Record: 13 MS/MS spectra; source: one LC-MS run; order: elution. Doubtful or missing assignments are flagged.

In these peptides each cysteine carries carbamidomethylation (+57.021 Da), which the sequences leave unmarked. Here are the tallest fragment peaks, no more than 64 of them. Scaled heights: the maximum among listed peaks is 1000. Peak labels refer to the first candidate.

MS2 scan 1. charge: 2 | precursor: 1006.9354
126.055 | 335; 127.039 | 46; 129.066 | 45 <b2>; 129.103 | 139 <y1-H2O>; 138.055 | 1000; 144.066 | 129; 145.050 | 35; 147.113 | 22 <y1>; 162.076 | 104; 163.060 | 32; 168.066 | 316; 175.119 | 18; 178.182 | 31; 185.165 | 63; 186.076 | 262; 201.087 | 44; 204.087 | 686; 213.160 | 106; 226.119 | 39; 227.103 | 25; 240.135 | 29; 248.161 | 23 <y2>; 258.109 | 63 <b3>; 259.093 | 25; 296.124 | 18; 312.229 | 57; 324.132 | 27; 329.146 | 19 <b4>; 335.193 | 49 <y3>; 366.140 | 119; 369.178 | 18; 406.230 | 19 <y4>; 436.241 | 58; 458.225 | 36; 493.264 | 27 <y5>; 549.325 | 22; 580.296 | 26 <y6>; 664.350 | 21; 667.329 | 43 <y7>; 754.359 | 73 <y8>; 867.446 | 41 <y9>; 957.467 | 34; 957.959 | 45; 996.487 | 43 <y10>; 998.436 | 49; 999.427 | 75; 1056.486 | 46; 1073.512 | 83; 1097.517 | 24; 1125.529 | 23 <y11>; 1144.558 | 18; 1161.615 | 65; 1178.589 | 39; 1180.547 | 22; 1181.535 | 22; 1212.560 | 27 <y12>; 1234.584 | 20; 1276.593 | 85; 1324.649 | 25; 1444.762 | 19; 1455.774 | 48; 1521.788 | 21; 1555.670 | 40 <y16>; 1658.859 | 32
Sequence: GAEAEGGDNSEQ(deam)LSSSSASTK
Confidence: 0.90
Close rivals: none found
Modifications: deamidation on Q12
Observed mass: 2011.856 Da

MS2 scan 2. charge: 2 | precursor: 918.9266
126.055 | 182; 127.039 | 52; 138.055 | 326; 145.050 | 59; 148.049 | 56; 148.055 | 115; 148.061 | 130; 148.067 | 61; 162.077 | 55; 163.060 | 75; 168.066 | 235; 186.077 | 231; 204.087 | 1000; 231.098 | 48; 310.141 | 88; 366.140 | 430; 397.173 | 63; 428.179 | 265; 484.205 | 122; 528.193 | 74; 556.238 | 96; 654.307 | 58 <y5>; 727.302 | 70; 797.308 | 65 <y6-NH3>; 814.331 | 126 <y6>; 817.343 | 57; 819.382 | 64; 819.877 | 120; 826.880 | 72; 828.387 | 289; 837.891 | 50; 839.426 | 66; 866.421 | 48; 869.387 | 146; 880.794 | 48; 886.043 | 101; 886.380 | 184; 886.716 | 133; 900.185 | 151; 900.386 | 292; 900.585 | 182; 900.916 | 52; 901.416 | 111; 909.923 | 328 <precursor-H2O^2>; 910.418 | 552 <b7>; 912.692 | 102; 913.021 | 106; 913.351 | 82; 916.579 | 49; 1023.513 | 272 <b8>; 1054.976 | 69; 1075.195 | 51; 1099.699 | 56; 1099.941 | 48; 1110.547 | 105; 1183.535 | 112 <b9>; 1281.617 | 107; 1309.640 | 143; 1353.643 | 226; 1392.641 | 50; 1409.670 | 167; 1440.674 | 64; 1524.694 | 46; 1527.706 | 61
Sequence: RLQEDMHICNETYK
Confidence: 0.45
Close rivals: something else, 0.55
Observed mass: 1835.839 Da

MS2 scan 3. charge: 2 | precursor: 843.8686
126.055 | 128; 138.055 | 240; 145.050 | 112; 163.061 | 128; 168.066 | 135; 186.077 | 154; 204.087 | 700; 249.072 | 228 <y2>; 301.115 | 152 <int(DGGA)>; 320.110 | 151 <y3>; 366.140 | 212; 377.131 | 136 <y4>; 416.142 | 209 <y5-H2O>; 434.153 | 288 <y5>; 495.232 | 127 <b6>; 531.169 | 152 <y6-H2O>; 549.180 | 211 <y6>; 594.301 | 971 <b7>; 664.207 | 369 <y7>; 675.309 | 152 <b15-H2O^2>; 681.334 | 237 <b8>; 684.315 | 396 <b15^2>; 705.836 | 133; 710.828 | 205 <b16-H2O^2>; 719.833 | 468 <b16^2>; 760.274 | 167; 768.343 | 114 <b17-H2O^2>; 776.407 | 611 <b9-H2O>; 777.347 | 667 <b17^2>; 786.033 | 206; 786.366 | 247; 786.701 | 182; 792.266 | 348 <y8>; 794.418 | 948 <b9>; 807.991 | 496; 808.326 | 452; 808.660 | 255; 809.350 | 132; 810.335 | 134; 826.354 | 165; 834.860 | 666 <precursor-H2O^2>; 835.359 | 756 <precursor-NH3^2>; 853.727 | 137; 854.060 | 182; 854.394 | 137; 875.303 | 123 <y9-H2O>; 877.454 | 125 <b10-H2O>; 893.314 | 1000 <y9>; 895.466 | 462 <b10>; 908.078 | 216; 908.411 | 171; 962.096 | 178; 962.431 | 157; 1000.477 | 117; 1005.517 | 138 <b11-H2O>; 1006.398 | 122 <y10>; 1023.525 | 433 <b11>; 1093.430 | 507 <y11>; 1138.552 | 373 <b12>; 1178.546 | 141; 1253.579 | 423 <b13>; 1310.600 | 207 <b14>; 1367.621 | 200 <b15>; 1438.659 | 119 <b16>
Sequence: ASAGHAVSITQDDGGADD
Confidence: 0.99
Close rivals: none found
Modifications: none
Observed mass: 1685.723 Da

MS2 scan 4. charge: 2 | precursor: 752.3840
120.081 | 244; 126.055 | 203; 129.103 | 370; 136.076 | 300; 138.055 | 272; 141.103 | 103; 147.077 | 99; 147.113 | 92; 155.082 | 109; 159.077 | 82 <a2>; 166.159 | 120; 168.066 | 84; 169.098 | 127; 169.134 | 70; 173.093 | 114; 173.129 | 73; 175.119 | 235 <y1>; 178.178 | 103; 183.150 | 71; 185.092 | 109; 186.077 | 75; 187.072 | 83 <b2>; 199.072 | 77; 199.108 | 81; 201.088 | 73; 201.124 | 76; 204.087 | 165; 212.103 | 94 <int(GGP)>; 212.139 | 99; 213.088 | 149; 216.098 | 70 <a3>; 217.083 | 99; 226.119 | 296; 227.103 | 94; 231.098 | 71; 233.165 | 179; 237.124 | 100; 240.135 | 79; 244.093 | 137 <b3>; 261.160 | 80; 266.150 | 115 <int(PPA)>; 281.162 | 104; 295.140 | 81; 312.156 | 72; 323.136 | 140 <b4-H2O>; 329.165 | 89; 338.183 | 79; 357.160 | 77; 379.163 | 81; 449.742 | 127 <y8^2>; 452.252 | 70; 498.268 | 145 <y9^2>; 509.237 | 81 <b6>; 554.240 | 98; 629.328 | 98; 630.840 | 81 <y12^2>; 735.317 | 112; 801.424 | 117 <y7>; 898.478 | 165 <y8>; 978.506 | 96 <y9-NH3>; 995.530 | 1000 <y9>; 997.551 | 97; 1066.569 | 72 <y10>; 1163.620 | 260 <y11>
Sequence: EGGPPAPPPNLTSNR
Confidence: 0.99
Close rivals: none found
Modifications: none
Observed mass: 1502.753 Da

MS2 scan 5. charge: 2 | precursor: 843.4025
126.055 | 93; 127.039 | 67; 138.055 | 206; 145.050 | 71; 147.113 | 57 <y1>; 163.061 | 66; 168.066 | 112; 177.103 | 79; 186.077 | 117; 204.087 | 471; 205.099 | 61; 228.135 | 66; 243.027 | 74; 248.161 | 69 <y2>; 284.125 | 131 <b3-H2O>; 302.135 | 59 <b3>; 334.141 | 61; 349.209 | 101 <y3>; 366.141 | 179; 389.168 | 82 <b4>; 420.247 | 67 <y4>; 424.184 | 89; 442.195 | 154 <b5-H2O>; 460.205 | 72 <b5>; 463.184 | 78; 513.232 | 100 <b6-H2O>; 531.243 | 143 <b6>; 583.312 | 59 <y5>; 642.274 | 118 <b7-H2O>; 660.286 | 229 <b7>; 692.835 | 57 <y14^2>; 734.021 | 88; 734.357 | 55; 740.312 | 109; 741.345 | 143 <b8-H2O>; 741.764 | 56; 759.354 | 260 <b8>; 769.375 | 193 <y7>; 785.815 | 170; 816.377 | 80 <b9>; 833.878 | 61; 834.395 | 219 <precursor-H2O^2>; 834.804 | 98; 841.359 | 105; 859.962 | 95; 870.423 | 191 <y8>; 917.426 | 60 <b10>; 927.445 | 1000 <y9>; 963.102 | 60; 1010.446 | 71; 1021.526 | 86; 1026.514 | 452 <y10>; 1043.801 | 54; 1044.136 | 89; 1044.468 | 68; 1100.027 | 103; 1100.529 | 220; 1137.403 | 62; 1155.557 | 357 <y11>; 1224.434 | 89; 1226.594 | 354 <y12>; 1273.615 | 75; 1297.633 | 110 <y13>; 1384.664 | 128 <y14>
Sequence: DSVSAAEVGTGQ(deam)YATTK
Confidence: 0.95
Close rivals: none found
Modifications: deamidation on Q12
Observed mass: 1684.790 Da

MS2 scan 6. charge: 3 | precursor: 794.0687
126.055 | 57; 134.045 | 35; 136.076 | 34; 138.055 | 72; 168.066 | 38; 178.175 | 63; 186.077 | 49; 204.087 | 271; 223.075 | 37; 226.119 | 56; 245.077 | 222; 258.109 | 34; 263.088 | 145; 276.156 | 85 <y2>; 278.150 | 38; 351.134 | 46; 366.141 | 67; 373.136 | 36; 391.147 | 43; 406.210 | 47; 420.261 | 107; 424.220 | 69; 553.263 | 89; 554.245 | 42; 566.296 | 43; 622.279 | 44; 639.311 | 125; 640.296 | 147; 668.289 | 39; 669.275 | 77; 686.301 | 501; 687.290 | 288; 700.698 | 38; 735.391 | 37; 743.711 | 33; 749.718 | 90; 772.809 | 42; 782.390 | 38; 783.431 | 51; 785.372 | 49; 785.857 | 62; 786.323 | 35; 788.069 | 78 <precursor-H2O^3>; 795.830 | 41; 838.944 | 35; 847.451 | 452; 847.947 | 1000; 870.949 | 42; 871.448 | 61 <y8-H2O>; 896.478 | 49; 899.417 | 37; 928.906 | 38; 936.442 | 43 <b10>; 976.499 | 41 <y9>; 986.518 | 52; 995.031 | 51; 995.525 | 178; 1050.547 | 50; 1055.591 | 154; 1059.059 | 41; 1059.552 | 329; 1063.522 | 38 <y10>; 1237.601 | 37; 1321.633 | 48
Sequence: PAAAEPQAEAPAAAASSEQSVAVKE
Confidence: 0.55
Close rivals: something else, 0.45
Observed mass: 2379.184 Da

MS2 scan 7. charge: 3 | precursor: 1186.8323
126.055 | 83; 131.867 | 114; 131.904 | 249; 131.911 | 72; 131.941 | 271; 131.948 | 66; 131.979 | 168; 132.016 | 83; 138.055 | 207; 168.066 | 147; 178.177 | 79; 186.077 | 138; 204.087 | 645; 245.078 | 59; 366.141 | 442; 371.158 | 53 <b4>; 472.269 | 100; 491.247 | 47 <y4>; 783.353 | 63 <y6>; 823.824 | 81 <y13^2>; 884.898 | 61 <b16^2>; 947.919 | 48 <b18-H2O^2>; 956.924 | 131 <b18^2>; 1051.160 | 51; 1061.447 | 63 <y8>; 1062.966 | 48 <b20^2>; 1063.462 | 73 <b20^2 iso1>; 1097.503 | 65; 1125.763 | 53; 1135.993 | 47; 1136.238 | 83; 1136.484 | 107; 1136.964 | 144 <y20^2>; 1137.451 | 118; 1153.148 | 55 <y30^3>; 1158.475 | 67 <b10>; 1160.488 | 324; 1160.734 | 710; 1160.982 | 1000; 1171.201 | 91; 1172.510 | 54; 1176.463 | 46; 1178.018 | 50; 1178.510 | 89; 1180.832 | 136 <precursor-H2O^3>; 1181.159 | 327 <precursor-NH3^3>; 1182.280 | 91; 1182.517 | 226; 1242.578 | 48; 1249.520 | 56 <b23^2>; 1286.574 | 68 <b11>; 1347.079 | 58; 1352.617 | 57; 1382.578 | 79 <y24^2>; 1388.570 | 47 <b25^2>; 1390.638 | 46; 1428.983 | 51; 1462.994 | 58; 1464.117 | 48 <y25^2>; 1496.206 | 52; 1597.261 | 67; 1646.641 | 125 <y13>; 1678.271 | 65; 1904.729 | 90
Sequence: TPGDFNYAYQ(deam)KPENAAGSPDEEDYDYESQEK
Confidence: 0.85
Close rivals: something else, 0.15
Modifications: deamidation on Q10
Observed mass: 3557.475 Da

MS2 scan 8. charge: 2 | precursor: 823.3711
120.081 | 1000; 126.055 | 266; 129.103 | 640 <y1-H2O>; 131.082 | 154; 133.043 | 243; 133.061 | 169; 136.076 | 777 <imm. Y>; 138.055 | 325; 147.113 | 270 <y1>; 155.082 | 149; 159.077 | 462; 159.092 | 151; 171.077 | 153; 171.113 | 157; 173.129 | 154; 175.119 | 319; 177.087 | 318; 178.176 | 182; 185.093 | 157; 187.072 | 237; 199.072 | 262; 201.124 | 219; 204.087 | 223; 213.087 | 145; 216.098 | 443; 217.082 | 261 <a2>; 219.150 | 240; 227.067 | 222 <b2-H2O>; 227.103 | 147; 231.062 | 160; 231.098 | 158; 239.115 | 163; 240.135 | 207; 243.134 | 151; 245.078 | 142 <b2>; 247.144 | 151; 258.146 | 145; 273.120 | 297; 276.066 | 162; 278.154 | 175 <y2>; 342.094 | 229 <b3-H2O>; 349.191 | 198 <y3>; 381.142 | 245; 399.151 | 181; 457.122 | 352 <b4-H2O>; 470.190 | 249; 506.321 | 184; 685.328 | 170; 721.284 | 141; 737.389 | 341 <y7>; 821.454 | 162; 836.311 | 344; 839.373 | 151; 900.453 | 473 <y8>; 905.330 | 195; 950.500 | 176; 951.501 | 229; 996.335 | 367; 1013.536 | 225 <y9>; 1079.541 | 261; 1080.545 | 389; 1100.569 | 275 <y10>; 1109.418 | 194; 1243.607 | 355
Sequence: EDDDASLYTSSLAMK
Confidence: 0.99
Close rivals: none found
Modifications: none
Observed mass: 1644.728 Da

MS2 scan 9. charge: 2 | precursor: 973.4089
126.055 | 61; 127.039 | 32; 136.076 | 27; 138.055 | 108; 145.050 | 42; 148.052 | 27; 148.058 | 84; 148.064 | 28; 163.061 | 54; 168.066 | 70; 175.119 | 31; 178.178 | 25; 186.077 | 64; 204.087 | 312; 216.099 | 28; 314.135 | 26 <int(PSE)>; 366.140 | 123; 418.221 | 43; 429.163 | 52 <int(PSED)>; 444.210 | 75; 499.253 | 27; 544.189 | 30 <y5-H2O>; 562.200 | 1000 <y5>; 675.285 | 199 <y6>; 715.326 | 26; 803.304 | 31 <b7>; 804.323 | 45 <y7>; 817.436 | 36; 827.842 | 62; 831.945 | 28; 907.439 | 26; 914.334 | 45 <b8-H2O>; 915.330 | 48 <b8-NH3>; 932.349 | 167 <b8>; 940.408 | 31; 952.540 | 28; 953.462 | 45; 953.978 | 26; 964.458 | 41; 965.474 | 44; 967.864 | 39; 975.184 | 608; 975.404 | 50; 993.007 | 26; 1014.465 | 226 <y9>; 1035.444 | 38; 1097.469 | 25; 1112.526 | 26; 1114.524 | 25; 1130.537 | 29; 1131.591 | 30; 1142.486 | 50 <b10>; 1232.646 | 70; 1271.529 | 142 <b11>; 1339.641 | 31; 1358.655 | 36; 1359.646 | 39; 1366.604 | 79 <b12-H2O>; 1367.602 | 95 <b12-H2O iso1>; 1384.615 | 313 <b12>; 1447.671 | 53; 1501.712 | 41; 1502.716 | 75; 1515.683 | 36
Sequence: VTEDENDEPIEIPSEDD
Confidence: 0.90
Close rivals: none found
Modifications: none
Observed mass: 1944.803 Da

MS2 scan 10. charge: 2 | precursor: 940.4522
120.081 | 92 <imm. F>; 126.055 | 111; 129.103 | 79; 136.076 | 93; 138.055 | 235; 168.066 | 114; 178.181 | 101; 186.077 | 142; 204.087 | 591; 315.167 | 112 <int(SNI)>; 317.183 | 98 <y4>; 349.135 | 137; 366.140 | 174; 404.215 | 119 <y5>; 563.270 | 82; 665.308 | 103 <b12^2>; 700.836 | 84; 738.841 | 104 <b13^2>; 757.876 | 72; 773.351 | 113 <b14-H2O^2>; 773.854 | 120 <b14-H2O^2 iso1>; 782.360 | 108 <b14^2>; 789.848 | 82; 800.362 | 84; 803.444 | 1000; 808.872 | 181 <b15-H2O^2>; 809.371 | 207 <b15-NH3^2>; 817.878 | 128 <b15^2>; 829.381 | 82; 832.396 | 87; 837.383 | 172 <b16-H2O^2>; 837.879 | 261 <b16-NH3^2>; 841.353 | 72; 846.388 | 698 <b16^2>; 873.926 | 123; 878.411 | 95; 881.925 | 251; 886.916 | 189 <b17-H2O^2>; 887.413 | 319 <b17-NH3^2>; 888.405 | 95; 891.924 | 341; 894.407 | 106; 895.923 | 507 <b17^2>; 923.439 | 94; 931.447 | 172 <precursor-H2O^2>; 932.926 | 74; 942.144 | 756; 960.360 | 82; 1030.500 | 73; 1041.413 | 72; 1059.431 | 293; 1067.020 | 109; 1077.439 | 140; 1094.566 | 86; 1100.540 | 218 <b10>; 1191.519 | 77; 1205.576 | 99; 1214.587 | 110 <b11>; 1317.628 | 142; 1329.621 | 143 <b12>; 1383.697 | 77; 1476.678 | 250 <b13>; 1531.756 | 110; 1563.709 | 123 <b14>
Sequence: LTGFHETSNINDFSAGVA
Confidence: 0.90
Close rivals: none found
Modifications: none
Observed mass: 1878.890 Da

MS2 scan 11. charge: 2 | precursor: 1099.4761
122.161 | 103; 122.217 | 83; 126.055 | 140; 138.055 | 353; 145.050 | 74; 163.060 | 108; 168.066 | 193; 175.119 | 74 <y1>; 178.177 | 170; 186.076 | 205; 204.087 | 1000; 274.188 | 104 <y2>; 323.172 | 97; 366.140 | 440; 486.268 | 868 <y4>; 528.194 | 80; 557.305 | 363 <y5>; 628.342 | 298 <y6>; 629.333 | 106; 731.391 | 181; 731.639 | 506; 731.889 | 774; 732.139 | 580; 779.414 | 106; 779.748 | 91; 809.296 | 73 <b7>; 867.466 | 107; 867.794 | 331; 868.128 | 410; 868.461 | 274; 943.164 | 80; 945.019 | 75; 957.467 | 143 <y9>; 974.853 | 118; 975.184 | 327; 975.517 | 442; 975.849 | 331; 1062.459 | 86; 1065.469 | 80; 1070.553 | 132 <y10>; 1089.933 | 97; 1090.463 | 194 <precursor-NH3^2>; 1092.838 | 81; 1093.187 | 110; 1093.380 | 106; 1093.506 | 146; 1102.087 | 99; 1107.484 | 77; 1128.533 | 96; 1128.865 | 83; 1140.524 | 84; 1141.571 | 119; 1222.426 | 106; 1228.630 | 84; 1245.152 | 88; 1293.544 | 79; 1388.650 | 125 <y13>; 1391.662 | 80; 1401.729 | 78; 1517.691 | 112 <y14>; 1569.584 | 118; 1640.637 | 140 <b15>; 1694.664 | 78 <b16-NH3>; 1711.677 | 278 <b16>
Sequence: DQSGEYECSALN(deam)DVAAPDVR with an M+1 precursor
Confidence: 0.90
Close rivals: none found
Modifications: deamidation on N12
Observed mass: 2196.938 Da (M+1 peak)

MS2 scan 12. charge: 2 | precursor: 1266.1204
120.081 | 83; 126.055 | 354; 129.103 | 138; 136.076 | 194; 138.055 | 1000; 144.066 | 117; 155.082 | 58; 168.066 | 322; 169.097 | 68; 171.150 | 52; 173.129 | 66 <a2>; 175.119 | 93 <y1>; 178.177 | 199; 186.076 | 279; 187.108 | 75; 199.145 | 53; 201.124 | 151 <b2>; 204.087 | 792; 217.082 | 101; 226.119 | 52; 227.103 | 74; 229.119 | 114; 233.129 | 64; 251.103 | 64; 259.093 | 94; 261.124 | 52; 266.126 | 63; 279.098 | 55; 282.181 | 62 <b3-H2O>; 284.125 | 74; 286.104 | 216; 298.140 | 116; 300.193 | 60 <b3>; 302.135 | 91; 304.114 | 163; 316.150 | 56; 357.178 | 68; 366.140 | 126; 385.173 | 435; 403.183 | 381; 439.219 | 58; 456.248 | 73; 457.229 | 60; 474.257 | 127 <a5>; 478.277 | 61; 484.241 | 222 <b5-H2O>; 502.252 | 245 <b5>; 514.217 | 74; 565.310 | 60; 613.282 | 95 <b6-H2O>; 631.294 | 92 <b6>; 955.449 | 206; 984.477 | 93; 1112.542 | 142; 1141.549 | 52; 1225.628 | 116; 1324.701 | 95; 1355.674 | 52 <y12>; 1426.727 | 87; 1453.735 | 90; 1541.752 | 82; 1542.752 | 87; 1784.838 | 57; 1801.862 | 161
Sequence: TVVDSEGRTETTVTRHEADSSPR with an M+1 precursor
Confidence: 0.85
Close rivals: something else, 0.15
Modifications: none
Observed mass: 2530.226 Da (M+1 peak)

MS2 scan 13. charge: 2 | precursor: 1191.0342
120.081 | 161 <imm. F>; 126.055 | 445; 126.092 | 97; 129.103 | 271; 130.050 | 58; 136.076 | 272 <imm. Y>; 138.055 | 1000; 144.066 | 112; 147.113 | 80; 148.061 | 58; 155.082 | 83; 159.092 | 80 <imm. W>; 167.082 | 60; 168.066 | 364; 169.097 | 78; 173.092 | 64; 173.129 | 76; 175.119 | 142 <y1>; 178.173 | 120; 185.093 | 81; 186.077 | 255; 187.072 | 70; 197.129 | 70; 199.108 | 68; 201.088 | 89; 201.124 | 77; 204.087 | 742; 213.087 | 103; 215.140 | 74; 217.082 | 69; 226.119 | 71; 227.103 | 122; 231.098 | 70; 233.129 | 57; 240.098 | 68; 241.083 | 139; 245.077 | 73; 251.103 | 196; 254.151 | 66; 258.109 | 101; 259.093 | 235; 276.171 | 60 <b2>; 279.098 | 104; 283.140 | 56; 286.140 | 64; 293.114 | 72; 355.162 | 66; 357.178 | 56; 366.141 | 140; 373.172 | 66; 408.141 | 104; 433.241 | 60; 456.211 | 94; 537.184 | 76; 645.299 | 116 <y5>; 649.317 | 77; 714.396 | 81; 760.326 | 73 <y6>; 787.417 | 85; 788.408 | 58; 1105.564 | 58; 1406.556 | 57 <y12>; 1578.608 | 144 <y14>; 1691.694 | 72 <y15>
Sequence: FKLDWLGN(deam)CSGLNDDSYGYR
Confidence: 0.80
Close rivals: FKLDWLGNCSGLN(deam)DDSYGYR, 0.05; something else, 0.15
The peaks do not settle the modification site.
Observed mass: 2380.054 Da

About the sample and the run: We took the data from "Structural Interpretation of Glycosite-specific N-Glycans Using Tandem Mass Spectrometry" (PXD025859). Sample details: organism: Mus musculus; material: brain; treatment: sialidase. The digestion used trypsin. Data were collected with HCD fragmentation on Orbitrap Fusion Lumos.